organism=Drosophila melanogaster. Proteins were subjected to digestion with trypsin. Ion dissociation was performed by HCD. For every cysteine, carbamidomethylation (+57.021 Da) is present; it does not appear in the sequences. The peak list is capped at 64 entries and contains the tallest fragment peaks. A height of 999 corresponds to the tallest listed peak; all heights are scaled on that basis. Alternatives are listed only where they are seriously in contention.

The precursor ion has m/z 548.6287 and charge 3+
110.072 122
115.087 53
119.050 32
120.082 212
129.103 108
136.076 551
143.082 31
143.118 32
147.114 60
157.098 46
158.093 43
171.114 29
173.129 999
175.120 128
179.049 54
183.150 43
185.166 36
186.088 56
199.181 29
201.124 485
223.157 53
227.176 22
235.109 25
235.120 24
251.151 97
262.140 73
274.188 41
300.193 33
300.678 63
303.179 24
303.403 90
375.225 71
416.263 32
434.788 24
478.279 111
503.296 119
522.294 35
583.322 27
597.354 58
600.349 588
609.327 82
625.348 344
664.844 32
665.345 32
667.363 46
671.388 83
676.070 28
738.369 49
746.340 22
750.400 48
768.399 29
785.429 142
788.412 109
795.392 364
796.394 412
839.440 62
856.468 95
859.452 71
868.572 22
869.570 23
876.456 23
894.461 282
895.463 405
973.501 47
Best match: HLLNFYANAPSIQR (99%)
Chemical formula: C75H114N22O20 | Monoisotopic mass: 1642.8580 Da | Matched intensity: 44% | Cleavages seen: 11 of 13 | Neutral mass: 1642.864 Da
Assignments: y(1) +R 175.120, y(2) +Q 303.179, y(3) +I 416.263, y(4) +S 503.296, y(5) +P 600.349, y(5)++ 300.678, y(6) +A 671.388, y(7) +N 785.429, y(8) +A 856.468, b(2) +HL 251.151, b(4) +LN 478.279, b(5) +F 625.348, b(6) +Y 788.412, b(7) +A 859.452, b(8) +N 973.501, y(1)-NH3 158.093, y(5)-NH3 583.322, y(7)-NH3 768.399, y(8)-NH3 839.440, a(2) 223.157, a(5) 597.354, AN internal 186.088, LL-CO internal 199.181, LL internal 227.176, YA internal 235.109, imm(H) 110.072, imm(F) 120.082, imm(Y) 136.076
Looks chimeric with: SLVGESFLDK, 2+, precursor 547.79. Ions: y(1) 147.114, b(2) 201.124, y(2) 262.140, b(3) 300.193, y(3) 375.225, y(4) 522.294, y(5) 609.327, y(6) 738.369, y(7) 795.392, y(8) 894.461